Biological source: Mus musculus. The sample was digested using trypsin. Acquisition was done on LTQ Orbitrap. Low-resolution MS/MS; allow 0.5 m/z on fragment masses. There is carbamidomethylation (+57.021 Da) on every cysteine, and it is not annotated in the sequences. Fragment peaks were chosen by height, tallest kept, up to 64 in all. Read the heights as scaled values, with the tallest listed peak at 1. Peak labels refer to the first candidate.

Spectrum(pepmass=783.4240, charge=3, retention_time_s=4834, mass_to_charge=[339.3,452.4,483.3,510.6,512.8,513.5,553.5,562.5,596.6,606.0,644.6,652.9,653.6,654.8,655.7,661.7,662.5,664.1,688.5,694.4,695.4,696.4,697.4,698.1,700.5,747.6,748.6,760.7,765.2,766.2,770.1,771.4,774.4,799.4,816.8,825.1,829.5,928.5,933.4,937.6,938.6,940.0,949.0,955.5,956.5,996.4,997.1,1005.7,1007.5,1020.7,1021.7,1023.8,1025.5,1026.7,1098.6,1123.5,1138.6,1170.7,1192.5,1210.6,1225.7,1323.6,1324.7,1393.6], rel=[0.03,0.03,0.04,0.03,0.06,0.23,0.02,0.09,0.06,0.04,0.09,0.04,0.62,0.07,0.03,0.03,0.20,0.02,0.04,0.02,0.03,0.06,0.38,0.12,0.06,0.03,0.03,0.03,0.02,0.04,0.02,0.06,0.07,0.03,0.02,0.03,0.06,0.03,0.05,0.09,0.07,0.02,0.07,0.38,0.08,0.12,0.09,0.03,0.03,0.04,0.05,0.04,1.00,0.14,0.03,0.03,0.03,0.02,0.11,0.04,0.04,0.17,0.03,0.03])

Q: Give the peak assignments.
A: y3+ = 339.3 | y4+ = 452.4 | y6+ = 700.5 | y7+ = 829.5 | y8+ = 928.5 | y9+ = 1025.5 | y9++ = 513.5 | y10+ = 1138.6 | y11+ = 1225.7 | y13++ = 697.4 | y18++ = 933.4 | b6+ = 483.3 | b9+ = 799.4 | b11+ = 955.5 | b13+ = 1123.5 | b13++ = 562.5 | b14+ = 1210.6 | b14++ = 606.0 | b15+ = 1323.6 | b15++ = 662.5 | b20++ = 949.0 | b21++ = 1005.7 | b23++ = 1098.6 | y9-H2O+ = 1007.5 | b11-H2O+ = 937.6 | b14-H2O+ = 1192.5 | b15-H2O++ = 653.6 | b21-H2O++ = 996.4 | b11-H2O+ iso1 = 938.6 | b11+ iso1 = 956.5 | y9+ iso1 = 1026.7 | b15+ iso1 = 1324.7

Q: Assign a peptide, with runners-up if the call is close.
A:
  ASGPGLNTTGVPASLPVEFTIDAK(+6.02) (prob. 99%)